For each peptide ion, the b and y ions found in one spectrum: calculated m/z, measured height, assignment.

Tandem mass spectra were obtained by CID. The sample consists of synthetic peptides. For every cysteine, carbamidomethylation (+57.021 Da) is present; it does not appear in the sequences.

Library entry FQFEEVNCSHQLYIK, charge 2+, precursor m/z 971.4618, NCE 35
276.134|50(b2)  423.260|230(y3)  444.751|10(y7++)  524.766|20(y8++)  536.344|180(y4)  552.245|60(b4)  581.787|30(y9++)  631.322|20(y10++)  664.403|600(y5)  681.288|100(b5)
695.843|70(y11++)  703.793|70(b11++)  760.364|170(y12++)  780.356|100(b6)  801.462|210(y6)  833.898|830(y13++)  841.867|120(b13++)  888.494|270(y7)  894.399|50(b7)  897.928|120(y14++)
1048.524|370(y8)  1054.430|40(b8)  1141.462|40(b9)  1162.567|1000(y9)  1261.636|580(y10)  1278.521|190(b10)  1390.678|360(y11)  1406.579|210(b11)  1519.663|550(b12)  1666.789|200(y13)
1682.727|290(b13)  1795.811|150(b14)

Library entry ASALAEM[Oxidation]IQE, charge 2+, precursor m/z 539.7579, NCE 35
230.114|41(b3)  276.119|289(y2)  343.198|144(b4)  389.203|546(y3)  414.235|299(b5)  543.277|31(b6)  665.281|381(y5)  690.313|206(b7)  736.318|330(y6)  803.397|402(b8)
849.402|82(y7)  931.455|1000(b9)

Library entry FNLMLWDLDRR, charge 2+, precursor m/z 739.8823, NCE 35
262.119|340(b2)  331.220|1000(y2)  375.203|420(b3)  430.722|100(y6++)  446.247|20(y3)  487.264|70(y7++)  506.243|150(b4)  552.785|120(y8++)  559.331|590(y4)  609.327|270(y9++)
619.327|290(b5)  652.826|20(b10++)  666.348|110(y10++)  674.358|120(y5)  805.407|190(b6)  860.437|90(y6)  920.433|330(b7)  973.521|50(y7)  1033.518|100(b8)  1104.562|40(y8)
1148.544|390(b9)  1304.646|210(b10)

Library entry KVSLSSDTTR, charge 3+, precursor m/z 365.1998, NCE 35
258.163|500(b5++)  290.140|750(y5++)  359.193|750(b7++)  377.214|750(y3)  409.716|500(b8++)  428.287|750(b4)  492.241|750(y4)  515.319|1000(b5)  579.273|250(y5)

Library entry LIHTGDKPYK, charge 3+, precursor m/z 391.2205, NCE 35
227.175|70(b2)  268.166|30(y4++)  310.176|30(y2)  354.190|20(y6++)  364.234|30(b3)  383.216|20(b7++)  404.714|40(y7++)  407.229|50(y3)  473.243|1000(y8++)  513.274|20(b9++)
522.303|30(b5)  529.785|110(y9++)  535.324|20(y4)  637.330|30(b6)  707.372|10(y6)  808.420|20(y7)

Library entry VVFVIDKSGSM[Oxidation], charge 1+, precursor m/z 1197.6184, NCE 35
346.213|90(b3)  397.139|10(y4)  445.281|270(b4)  525.234|260(y5)  558.365|260(b5)  640.261|310(y6)  673.392|280(b6)  753.345|210(y7)  801.487|250(b7)  852.413|310(y8)
888.519|1000(b8)  945.540|260(b9)  999.482|280(y9)  1032.572|580(b10)  1098.550|20(y10)

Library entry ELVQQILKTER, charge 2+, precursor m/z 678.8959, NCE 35
243.134|132(b2)  304.162|99(y2)  342.202|66(b3)  405.209|517(y3)  444.269|44(y7++)  470.261|55(b4)  476.795|11(b8++)  508.298|198(y8++)  527.319|11(b9++)  533.304|626(y4)
557.833|769(y9++)  591.840|22(b10++)  598.320|99(b5)  614.375|275(y10++)  646.388|1000(y5)  711.404|143(b6)  759.472|571(y6)  824.488|121(b7)  887.531|549(y7)  952.583|11(b8)
1015.589|406(y8)  1053.630|44(b9)  1114.658|99(y9)  1182.673|165(b10)